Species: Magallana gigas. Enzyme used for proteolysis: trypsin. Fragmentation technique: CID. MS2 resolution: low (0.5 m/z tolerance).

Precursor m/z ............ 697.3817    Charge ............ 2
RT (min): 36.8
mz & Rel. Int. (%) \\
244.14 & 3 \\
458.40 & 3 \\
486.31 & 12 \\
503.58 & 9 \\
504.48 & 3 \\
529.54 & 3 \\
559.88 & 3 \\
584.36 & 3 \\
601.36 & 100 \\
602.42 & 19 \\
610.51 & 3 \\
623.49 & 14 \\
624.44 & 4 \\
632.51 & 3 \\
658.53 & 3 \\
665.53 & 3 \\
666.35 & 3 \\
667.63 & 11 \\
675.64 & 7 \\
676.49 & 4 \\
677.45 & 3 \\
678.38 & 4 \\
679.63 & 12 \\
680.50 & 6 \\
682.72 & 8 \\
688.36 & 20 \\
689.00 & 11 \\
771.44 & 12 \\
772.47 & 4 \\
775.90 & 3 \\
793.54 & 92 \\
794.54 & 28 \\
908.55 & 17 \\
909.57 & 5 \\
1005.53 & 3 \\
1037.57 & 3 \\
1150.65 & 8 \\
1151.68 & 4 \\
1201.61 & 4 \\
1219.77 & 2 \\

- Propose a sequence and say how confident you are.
  SRLEDVAPHLTR
Estimated confidence: 0.99

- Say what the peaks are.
  * 244.14 = b2
* 458.40 = a4
* 486.31 = b4
* 503.58 = b9²⁺
* 559.88 = b10²⁺
* 584.36 = b5-NH3
* 601.36 = b5
* 602.42 = b5 13C
* 623.49 = y5
* 624.44 = y5 13C
* 688.36 = parent-H2O²⁺
* 771.44 = b7
* 772.47 = b7 13C
* 793.54 = y7
* 794.54 = y7 13C
* 908.55 = y8
* 909.57 = y8 13C
* 1005.53 = b9
* 1037.57 = y9
* 1150.65 = y10
* 1151.68 = y10 13C
* 1201.61 = b11-H2O
* 1219.77 = b11